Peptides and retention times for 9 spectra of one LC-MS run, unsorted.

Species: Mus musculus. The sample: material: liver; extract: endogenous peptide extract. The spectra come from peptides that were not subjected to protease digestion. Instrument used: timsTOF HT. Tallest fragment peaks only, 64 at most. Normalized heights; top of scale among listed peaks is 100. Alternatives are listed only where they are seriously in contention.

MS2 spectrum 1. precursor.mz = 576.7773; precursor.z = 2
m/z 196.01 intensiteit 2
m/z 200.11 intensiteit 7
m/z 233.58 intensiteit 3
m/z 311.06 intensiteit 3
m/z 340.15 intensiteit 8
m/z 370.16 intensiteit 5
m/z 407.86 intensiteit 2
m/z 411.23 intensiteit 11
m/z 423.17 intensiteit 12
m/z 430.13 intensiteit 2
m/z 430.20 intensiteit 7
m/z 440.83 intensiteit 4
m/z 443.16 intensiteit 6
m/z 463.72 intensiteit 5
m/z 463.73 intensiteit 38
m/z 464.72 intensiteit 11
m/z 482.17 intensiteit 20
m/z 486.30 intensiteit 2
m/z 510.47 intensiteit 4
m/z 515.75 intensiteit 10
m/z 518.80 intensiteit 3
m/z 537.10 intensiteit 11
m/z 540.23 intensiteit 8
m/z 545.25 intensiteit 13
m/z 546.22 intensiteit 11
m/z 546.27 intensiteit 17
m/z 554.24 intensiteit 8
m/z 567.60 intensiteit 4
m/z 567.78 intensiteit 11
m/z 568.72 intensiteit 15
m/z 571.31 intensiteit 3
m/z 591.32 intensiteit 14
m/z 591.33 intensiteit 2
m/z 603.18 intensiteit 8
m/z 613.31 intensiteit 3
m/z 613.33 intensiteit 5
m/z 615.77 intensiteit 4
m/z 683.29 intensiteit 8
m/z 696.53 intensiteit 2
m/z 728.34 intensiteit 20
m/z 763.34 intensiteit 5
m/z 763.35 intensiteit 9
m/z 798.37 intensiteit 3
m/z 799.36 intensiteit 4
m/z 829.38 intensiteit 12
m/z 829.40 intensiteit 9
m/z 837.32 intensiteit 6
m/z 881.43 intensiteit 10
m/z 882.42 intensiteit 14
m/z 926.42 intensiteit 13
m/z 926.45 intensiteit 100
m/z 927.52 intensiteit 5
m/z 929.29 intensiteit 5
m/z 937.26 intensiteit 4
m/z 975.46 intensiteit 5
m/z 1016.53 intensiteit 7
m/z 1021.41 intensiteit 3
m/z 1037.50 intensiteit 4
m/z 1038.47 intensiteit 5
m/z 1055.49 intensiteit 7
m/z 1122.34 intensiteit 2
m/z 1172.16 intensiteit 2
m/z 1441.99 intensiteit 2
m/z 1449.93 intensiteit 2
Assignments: 411.23 = y3 +TYK, 613.31 = y5 +TT, 728.34 = y6 +D, 829.40 = y7 +T, 926.45 = y8 +P, 463.73 = y8^2, 1055.49 = y9 +E, 540.23 = b5, 1037.50 = y9-18, 1038.47 = y9-17
Candidate sequences:
* PEPTDTTTYK (prob. 0.99)
RT: 7.6 min

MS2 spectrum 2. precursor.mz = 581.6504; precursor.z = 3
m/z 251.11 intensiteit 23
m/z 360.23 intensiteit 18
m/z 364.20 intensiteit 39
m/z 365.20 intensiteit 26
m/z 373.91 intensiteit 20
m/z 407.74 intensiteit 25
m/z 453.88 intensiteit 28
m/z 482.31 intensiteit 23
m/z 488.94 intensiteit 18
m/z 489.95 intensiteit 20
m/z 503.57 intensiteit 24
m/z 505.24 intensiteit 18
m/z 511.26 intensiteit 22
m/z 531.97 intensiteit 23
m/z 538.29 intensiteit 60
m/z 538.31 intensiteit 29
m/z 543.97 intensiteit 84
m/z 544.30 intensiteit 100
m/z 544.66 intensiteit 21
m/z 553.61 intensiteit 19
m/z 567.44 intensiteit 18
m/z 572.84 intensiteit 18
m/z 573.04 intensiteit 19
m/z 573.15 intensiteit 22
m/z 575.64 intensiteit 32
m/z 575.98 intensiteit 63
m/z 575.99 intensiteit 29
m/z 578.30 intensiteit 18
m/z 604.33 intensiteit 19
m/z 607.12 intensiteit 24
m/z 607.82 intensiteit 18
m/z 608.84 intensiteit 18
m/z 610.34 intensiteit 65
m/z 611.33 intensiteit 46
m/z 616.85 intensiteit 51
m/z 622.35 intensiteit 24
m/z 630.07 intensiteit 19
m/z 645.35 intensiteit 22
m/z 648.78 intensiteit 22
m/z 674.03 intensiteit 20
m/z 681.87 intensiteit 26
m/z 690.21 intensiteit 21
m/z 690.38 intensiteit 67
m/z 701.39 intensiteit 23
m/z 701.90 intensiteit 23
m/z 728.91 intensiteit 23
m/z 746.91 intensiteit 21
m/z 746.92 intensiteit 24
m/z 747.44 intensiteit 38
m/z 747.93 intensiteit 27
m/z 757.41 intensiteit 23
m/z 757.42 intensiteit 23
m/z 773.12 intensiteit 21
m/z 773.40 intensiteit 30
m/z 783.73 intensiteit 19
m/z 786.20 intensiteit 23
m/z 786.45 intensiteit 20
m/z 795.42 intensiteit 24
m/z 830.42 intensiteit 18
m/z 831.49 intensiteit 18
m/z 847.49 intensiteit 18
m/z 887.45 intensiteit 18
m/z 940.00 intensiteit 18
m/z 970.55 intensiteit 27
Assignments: 970.55 = y9, 616.85 = y11^2 +VY, 690.38 = y12^2 +F, 746.92 = y13^2 +I, 543.97 = y14^3 +H, 251.11 = b2 +[Acetyl]-AH, 364.20 = b3 +I, 511.26 = b4 +F, 610.34 = b5 +V, 773.40 = b6 +Y, 830.42 = b7 +G, 757.42 = b13^2, 681.87 = y12-17^2, 575.64 = parent-18^3, 575.98 = parent-17^3, 360.23 = int(IFV)
Candidate sequences:
* [Acetyl]-AHIFVYGTLKRGQPN (prob. 0.99)
RT: 27.9 min

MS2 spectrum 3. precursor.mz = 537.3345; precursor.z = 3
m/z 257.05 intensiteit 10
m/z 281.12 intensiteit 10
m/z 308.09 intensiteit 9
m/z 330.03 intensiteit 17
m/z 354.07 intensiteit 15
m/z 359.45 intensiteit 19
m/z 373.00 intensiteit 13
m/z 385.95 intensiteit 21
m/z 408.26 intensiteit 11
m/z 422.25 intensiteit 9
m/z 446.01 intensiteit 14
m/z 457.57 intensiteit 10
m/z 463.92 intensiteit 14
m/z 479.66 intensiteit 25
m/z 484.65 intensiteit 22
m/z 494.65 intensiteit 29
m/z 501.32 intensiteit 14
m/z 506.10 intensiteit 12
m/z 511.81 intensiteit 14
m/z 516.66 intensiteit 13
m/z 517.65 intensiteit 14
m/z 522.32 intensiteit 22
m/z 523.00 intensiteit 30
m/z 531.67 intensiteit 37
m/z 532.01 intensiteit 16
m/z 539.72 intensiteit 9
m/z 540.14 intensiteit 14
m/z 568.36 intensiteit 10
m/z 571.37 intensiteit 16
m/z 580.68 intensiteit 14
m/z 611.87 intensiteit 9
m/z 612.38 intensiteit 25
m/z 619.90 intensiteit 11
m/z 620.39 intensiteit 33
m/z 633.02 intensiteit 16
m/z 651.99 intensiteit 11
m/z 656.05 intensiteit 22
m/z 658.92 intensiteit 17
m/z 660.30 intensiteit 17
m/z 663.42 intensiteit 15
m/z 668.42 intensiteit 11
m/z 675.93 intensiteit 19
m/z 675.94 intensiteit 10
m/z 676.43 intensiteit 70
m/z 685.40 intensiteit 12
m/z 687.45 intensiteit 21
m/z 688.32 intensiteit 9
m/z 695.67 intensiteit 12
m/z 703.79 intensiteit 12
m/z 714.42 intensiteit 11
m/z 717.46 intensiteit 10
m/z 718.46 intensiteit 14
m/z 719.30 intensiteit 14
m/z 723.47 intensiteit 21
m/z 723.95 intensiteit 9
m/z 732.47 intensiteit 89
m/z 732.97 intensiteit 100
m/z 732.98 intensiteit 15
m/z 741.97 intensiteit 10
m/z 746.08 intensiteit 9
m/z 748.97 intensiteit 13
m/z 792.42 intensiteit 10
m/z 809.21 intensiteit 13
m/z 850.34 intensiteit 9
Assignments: 687.45 = y6, 571.37 = y10^2, 748.97 = y13^2 +AQR, 511.81 = b9^2, 568.36 = b10^2 +L, 611.87 = b11^2 +S, 675.93 = b12^2 +K, 732.47 = b13^2 +L, 723.47 = b13-18^2, 723.95 = b13-17^2, 531.67 = parent-17^3, 732.97 = b13^2 isotope
Candidate sequences:
* [Acetyl]-AAQRLGKRVLSKLQ (prob. 0.99)
RT: 22.8 min

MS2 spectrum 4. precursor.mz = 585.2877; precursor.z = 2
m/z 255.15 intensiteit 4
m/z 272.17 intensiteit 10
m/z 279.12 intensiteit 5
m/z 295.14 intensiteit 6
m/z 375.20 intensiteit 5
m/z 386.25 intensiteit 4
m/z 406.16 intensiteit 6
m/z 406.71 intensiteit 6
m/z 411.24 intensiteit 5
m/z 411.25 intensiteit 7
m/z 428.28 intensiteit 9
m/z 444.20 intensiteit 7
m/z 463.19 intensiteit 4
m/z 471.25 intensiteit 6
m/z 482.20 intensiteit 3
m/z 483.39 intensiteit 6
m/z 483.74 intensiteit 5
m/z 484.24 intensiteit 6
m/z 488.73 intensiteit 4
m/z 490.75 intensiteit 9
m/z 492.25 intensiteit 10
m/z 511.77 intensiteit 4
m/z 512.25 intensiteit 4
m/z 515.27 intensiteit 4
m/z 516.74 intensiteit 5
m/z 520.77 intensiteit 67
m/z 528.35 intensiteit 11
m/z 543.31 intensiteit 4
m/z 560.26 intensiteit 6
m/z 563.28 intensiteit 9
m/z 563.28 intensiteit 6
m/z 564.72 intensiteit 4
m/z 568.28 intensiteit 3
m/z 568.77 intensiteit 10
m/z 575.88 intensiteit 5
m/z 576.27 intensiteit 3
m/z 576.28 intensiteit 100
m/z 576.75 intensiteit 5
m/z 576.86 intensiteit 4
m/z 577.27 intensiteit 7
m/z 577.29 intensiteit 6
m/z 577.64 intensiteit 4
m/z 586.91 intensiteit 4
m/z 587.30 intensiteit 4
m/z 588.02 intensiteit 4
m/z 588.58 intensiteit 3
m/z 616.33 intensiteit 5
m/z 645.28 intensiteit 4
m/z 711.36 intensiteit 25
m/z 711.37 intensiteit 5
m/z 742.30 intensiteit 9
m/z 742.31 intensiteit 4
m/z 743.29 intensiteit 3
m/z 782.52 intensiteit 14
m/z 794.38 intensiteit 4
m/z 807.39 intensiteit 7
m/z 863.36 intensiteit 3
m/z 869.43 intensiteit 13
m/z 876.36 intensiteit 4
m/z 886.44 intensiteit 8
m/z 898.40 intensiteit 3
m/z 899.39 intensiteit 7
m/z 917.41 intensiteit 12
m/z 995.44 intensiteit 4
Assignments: 272.17 = y2 +PR, 428.28 = y3 +R, 543.31 = y4 +D, 886.44 = y8, 492.25 = y9^2 +P, 520.77 = y10^2 +G, 742.30 = b8, 898.40 = b9 +R, 995.44 = b10 +P, 411.25 = y3-17, 711.36 = y6-17, 406.71 = y7-17^2, 869.43 = y8-17, 483.74 = y9-17^2, 512.25 = y10-17^2, 576.28 = parent-18^2, 484.24 = y9-17^2 isotope
Candidate sequences:
* EGPGTGQDRPR (prob. 0.99)
RT: 5.3 min

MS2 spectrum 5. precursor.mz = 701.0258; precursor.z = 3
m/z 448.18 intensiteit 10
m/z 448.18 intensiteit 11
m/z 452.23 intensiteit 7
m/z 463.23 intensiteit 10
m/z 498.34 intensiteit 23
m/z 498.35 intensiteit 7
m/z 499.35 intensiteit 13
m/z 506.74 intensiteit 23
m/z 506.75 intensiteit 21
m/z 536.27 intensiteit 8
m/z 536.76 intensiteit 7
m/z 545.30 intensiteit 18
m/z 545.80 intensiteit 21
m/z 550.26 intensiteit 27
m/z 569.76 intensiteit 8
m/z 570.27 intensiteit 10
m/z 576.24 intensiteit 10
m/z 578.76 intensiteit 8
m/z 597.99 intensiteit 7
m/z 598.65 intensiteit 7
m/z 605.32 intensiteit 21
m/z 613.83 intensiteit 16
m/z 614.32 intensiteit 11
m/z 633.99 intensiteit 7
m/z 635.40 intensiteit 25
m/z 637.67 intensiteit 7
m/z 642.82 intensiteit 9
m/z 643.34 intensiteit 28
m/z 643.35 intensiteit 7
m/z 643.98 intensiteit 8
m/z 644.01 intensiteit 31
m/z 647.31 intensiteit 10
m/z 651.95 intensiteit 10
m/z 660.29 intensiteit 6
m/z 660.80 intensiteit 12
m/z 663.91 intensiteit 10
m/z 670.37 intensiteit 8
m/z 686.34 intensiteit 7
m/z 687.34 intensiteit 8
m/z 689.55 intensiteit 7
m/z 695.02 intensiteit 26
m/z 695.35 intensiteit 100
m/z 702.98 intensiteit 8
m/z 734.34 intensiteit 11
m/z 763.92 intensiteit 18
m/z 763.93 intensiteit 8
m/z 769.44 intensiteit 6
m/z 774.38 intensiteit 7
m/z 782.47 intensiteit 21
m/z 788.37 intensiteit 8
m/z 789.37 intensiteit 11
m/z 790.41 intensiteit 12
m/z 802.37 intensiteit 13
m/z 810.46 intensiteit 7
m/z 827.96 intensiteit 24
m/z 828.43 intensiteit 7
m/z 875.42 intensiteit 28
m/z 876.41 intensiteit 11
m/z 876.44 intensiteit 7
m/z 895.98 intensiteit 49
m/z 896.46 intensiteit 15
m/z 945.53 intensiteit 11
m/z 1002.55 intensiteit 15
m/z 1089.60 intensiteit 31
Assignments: 498.34 = y4, 635.40 = y5 +H, 782.47 = y6 +F, 945.53 = y7 +Y, 1002.55 = y8 +G, 1089.60 = y9 +S, 545.30 = y9^2, 613.83 = y10^2 +H, 670.37 = y11^2 +L, 895.98 = y15^2, 643.34 = y16^3 +H, 448.18 = b3 +[Acetyl]-MHH, 576.24 = b4 +Q, 875.42 = b7 +SVL, 506.74 = b8^2 +H, 550.26 = b9^2 +S, 578.76 = b10^2 +G, 660.29 = b11^2 +Y, 802.37 = b13^2 +FH, 605.32 = y10-17^2, 569.76 = b10-18^2, 695.02 = parent-18^3, 695.35 = parent-17^3, 452.23 = int(HQSV), 545.80 = y9^2 isotope
Candidate sequences:
* [Acetyl]-MHHQSVLHSGYFHPLLR (prob. 0.99)
RT: 25.7 min

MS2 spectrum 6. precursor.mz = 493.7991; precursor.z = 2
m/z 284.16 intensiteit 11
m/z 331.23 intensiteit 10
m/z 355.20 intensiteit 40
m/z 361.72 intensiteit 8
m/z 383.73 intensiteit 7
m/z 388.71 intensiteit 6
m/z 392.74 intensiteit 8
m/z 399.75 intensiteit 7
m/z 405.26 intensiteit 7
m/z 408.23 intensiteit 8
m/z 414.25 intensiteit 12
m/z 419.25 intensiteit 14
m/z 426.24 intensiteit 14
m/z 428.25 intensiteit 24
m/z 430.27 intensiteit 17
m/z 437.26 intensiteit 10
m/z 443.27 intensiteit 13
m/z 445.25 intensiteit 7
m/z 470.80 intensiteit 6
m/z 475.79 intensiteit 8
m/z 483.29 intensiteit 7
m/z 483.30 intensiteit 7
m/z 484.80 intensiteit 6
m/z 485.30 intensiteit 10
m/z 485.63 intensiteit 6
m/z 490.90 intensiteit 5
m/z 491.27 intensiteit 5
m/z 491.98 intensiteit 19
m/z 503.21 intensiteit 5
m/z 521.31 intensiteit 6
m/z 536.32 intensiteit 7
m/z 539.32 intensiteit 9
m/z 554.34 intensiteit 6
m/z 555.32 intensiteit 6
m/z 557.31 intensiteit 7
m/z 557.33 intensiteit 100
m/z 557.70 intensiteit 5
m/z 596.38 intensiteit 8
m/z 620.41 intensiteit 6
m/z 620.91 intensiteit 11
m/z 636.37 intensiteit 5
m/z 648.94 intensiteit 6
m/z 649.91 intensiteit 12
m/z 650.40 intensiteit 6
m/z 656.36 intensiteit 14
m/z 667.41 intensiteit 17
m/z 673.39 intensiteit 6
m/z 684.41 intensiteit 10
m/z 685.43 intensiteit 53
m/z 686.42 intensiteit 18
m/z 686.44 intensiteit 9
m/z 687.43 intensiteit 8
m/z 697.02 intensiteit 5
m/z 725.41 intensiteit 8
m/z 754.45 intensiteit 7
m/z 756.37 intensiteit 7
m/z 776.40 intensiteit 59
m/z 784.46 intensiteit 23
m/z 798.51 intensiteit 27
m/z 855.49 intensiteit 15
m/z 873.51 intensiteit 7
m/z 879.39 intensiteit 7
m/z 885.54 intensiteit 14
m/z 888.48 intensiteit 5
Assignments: 331.23 = y3 +KAL, 557.33 = y5 +PE, 685.43 = y6 +K, 798.51 = y7 +L, 399.75 = y7^2, 885.54 = y8 +S, 443.27 = y8^2, 430.27 = b4, 656.36 = b6 +PE, 784.46 = b7 +K, 392.74 = b7^2, 855.49 = b8 +A, 428.25 = b8^2, 539.32 = y5-18, 667.41 = y6-18, 284.16 = b3-18, 383.73 = b7-18^2, 419.25 = b8-18^2, 355.20 = int(KPE), 426.24 = int(PEKA)
Candidate sequences:
* TSLKPEKAL (prob. 0.99)
RT: 11.4 min

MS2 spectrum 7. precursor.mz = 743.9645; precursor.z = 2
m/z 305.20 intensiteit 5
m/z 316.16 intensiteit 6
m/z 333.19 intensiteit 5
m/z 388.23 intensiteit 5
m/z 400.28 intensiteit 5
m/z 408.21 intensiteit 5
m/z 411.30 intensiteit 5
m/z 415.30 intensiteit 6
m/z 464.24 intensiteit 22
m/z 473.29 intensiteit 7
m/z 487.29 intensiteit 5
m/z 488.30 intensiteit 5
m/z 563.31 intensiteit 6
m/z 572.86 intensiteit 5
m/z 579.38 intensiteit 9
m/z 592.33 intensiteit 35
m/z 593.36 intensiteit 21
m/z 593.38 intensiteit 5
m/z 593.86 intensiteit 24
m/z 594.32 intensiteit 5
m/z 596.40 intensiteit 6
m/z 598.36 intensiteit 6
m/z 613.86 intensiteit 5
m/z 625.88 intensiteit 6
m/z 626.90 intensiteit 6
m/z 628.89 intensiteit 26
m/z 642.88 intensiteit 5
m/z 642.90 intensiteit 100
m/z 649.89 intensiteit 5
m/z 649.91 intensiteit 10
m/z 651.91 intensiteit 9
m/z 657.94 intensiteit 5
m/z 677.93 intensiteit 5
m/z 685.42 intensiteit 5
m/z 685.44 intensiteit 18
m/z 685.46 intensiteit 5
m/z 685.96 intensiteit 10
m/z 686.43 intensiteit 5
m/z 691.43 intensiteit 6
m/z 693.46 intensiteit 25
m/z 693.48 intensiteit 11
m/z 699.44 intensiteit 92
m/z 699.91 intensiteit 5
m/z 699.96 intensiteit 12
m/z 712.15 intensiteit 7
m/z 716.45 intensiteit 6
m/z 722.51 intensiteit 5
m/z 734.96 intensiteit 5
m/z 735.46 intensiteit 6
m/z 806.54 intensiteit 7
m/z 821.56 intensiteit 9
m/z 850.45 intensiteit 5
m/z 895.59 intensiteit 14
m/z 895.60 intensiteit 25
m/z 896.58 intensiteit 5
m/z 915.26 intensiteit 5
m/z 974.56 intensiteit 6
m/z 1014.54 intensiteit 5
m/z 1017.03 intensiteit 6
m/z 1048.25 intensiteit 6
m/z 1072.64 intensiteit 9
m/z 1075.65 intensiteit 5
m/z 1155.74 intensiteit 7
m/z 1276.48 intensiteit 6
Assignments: 895.60 = y9, 333.19 = b3 +GKF, 464.24 = b4 +M, 592.33 = b5 +K, 487.29 = b9^2, 1072.64 = b10 +V, 593.36 = b11^2 +L, 642.90 = b12^2 +V, 699.44 = b13^2 +L, 642.88 = y12-17^2, 316.16 = b3-17, 305.20 = a3, 734.96 = parent-18^2, 735.46 = parent-17^2, 411.30 = int(VVLV), 593.86 = b11^2 isotope
Candidate sequences:
* GKFMKPGKVVLVLA (prob. 0.99)
RT: 28.1 min

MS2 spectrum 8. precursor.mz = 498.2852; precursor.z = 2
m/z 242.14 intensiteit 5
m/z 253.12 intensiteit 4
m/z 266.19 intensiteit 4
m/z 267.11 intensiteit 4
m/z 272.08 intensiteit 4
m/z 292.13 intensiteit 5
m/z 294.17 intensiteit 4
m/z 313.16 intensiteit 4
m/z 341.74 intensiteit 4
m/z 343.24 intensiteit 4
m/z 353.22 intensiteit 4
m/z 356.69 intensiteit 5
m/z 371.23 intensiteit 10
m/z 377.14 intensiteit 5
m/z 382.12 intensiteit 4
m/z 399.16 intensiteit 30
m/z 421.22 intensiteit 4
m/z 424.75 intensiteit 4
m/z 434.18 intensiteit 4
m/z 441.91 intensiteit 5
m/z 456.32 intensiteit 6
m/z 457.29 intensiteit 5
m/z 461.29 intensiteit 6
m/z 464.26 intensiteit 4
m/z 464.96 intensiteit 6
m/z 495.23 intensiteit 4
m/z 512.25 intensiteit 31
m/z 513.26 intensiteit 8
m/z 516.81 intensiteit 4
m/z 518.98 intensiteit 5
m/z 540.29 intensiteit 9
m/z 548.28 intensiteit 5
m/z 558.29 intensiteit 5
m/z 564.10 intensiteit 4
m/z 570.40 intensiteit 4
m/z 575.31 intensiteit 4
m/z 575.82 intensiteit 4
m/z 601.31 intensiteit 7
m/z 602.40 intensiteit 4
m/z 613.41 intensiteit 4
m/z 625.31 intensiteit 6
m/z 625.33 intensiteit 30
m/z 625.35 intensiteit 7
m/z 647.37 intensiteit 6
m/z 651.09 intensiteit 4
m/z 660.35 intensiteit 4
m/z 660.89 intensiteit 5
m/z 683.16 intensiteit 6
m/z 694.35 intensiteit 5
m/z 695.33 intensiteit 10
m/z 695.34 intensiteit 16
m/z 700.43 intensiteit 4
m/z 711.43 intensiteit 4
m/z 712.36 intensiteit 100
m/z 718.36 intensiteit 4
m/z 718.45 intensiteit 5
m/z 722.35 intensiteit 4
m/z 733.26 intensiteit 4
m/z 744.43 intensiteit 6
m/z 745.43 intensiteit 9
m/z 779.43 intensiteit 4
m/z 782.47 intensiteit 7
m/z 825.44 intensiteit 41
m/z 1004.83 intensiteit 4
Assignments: 399.16 = y3 +NEH, 512.25 = y4 +I, 625.33 = y5 +L, 313.16 = y5^2, 712.36 = y6 +S, 825.44 = y7 +L, 371.23 = b4, 711.43 = b7 +LIN, 267.11 = y2-18, 694.35 = y6-18, 695.34 = y6-17, 266.19 = b3-18, 353.22 = b4-18
Candidate sequences:
* GILSLINEH (prob. 0.99)
RT: 35.6 min

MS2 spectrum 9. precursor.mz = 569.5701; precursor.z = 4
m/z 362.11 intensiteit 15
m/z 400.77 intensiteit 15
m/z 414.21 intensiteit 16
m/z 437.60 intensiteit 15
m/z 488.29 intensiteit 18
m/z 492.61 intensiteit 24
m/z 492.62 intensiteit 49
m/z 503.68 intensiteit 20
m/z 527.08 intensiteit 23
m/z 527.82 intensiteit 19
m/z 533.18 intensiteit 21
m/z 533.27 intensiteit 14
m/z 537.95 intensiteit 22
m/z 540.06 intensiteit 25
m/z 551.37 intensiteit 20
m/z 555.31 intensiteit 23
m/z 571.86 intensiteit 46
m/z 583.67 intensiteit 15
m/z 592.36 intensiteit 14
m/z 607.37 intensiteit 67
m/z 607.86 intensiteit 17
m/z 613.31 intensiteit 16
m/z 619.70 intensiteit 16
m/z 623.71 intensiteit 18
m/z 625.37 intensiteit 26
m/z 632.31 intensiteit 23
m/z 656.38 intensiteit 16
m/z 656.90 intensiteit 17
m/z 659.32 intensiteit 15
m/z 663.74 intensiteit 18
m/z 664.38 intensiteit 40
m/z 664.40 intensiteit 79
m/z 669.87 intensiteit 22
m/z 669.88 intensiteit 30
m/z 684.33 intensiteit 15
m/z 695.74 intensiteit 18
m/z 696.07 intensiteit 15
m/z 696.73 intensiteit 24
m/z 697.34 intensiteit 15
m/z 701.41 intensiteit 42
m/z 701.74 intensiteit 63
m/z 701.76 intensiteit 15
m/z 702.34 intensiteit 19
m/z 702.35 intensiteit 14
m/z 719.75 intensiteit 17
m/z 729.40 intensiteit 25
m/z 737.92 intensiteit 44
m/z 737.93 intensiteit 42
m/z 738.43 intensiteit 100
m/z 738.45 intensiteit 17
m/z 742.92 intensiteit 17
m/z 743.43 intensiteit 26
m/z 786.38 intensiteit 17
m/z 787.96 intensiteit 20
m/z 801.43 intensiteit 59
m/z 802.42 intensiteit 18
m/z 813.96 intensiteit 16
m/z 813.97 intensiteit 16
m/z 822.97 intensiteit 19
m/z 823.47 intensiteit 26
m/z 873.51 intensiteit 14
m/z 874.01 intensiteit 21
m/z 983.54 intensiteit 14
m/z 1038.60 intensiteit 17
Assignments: 400.77 = y7^2, 571.86 = y10^2 +ARD, 607.37 = y11^2 +A, 664.40 = y12^2 +N, 737.93 = y13^2 +F, 822.97 = y15^2 +AV, 873.51 = y16^2 +T, 625.37 = y17^3 +K, 701.41 = y19^3 +DL, 702.35 = b6, 801.43 = b7 +V, 527.82 = y9-17^2, 813.97 = y15-18^2, 613.31 = b5-18, 684.33 = b6-18, 414.21 = int(AARD), 701.74 = y19^3 isotope, 823.47 = y15^2 isotope, 874.01 = y16^2 isotope
Candidate sequences:
* [Acetyl]-MDLKTAVFNAARDGKLRLLT (prob. 0.99)
RT: 44.6 min